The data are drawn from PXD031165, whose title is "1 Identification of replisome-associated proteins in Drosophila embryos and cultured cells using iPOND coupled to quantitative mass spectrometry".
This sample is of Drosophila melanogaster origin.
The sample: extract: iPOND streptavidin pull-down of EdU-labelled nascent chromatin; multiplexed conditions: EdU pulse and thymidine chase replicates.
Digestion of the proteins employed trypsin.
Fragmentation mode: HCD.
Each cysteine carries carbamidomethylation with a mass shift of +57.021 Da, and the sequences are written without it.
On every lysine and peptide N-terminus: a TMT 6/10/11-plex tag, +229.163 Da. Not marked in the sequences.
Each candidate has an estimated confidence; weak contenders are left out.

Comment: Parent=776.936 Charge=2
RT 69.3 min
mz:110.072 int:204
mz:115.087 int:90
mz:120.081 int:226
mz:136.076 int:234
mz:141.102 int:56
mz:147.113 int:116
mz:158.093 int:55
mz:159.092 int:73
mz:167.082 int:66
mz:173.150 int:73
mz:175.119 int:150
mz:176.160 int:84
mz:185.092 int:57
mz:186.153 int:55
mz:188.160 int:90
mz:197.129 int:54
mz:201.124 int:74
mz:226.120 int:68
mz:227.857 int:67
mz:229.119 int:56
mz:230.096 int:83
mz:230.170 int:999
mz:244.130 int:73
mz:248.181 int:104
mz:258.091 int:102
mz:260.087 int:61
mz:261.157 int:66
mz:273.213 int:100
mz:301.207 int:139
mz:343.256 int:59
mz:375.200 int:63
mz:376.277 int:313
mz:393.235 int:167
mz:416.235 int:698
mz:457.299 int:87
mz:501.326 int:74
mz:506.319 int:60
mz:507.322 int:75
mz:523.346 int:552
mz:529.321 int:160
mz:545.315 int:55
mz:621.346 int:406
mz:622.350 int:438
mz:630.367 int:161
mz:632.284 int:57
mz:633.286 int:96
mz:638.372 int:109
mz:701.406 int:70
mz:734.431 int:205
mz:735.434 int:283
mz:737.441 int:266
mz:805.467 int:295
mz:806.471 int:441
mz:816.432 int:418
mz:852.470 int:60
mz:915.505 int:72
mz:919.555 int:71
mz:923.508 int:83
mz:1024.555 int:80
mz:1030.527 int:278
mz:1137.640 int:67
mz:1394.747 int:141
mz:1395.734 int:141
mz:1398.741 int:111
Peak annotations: 376.277 y(1); 523.346 y(2); 638.372 y(3); 737.441 y(4); 852.470 y(5); 923.508 y(6); 1024.555 y(7); 1137.640 y(8); 301.207 b(1); 416.235 b(2); 529.321 b(3); 630.367 b(4); 701.406 b(5); 816.432 b(6); 915.505 b(7); 1030.527 b(8); 506.319 y(2)-NH3; 621.346 y(3)-NH3; 273.213 a(1); 501.326 a(3); 201.124 int DL-CO; 229.119 int DL; 120.081 Imm-F; 230.170 whole tag
Interpretation: ADLTADVDFK, confident
Explained intensity: 53%
Bond coverage: 9 of 9
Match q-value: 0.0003
Protein: Protein arginine methyltransferase NDUFAF7 homolog, mitochondrial (CG17726, Q9VGR2)
Position in protein: 340-349
Protein's organism: Drosophila melanogaster
Measured neutral mass: 1551.857 Da
Termini: one end was not made by the enzyme
Order taken from the database: none